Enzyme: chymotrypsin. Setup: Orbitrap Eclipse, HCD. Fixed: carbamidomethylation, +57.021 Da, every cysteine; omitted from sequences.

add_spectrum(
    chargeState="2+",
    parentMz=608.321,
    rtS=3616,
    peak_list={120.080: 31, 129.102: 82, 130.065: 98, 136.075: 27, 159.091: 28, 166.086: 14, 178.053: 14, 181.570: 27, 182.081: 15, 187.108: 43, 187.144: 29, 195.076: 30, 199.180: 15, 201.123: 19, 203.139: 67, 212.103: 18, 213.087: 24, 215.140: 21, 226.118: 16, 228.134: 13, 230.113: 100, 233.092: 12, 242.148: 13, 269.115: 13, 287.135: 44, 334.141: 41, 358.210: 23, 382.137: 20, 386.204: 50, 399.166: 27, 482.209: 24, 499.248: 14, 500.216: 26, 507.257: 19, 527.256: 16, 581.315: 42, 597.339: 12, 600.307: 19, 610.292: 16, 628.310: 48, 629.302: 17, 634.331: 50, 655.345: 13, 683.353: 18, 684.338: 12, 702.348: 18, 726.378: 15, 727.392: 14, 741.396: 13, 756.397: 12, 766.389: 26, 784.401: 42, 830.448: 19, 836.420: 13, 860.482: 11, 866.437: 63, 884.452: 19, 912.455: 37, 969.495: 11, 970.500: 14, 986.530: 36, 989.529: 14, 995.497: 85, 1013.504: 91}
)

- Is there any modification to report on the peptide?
  No, none.

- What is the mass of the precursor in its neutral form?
  Neutral mass: 1214.627 Da; formula: (m/z − 1.00728) × 2.

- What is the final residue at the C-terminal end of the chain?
  Alanine, written A.

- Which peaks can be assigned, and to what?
  159.091 = immonium W; 203.139 = y2; 212.103 = b2-H2O; 213.087 = b2-NH3; 230.113 = b2; 287.135 = b3; 358.210 = a4; 386.204 = b4; 399.166 = int(PDW); 500.216 = int(PDWT); 507.257 = b9^2+; 684.338 = y6-H2O; 702.348 = y6; 726.378 = b7; 830.448 = y7; 912.455 = b8; 969.495 = y9-NH3; 986.530 = y9; 995.497 = b9-H2O; 1013.504 = b9

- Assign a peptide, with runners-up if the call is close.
    TQGVKPDWTIA [0.99]

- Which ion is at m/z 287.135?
  The ion b3 accounts for m/z 287.135: the first 3 residues (TQG), charge 1+.

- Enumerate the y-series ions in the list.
  y2, y6, y7 and y9.

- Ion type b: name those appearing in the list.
  b2, b3, b4, b7, b8 and b9.

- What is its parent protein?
  m-AAA protease-interacting protein 1, mitochondrial (MAIP1, Q8WWC4), residues 272 to 282.